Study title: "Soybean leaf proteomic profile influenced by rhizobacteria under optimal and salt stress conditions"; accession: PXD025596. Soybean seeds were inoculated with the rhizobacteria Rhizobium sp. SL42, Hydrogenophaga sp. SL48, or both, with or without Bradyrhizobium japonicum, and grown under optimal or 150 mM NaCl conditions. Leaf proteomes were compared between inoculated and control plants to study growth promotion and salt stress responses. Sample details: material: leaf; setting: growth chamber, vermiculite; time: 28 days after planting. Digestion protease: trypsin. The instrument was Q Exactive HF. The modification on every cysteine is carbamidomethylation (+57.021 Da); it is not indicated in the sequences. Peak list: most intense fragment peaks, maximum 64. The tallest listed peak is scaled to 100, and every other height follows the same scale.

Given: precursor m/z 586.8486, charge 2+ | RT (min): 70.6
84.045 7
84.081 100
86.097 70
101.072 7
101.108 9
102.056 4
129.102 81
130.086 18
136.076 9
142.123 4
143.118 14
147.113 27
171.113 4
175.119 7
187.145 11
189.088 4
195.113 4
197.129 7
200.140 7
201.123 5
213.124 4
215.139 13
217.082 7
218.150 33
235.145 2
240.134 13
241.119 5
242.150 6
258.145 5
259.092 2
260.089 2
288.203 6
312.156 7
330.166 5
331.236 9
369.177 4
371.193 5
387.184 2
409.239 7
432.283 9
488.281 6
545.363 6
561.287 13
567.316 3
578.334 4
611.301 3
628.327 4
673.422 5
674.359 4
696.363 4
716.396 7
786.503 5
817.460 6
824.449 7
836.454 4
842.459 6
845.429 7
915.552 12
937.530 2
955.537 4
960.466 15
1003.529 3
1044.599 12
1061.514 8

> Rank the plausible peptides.
KEELQLTIAK
Est. probability: 99%
Other contenders: none in contention

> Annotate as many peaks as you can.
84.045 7 Imm-E-H2O
84.081 100 Imm-K-NH3
86.097 70 Imm-L/I
101.072 7 Imm-Q
101.108 9 a1
102.056 4 Imm-E
129.102 81 y1-H2O
130.086 18 y1-NH3
136.076 9 unknown
142.123 4 unknown
143.118 14 unknown
147.113 27 y1
171.113 4 unknown
175.119 7 unknown
187.145 11 unknown
189.088 4 unknown
195.113 4 unknown
197.129 7 unknown
200.140 7 y2-H2O
201.123 5 y2-NH3
213.124 4 unknown
215.139 13 unknown
217.082 7 unknown
218.150 33 y2
235.145 2 unknown
240.134 13 b2-H2O
241.119 5 b2-NH3
242.150 6 internal LQ
258.145 5 b2
259.092 2 internal EE
260.089 2 unknown
288.203 6 unknown
312.156 7 unknown
330.166 5 unknown
331.236 9 y3
369.177 4 b3-H2O
371.193 5 internal ELQ
387.184 2 b3
409.239 7 unknown
432.283 9 y4
488.281 6 unknown
545.363 6 y5
561.287 13 unknown
567.316 3 unknown
578.334 4 p-NH3^2
611.301 3 b5-NH3
628.327 4 b5
673.422 5 y6
674.359 4 unknown
696.363 4 unknown
716.396 7 unknown
786.503 5 y7
817.460 6 unknown
824.449 7 b7-H2O
836.454 4 unknown
842.459 6 b7
845.429 7 unknown
915.552 12 y8
937.530 2 b8-H2O
955.537 4 b8
960.466 15 unknown
1003.529 3 unknown
1044.599 12 y9
1061.514 8 unknown
Likely interfering peptide: LTDEEVAELR [z=2] - y1 175.119, b2 215.139, y2 288.203, b3 330.166, y4 488.281, y6 716.396, y7 845.429, y8 960.466, y9 1061.514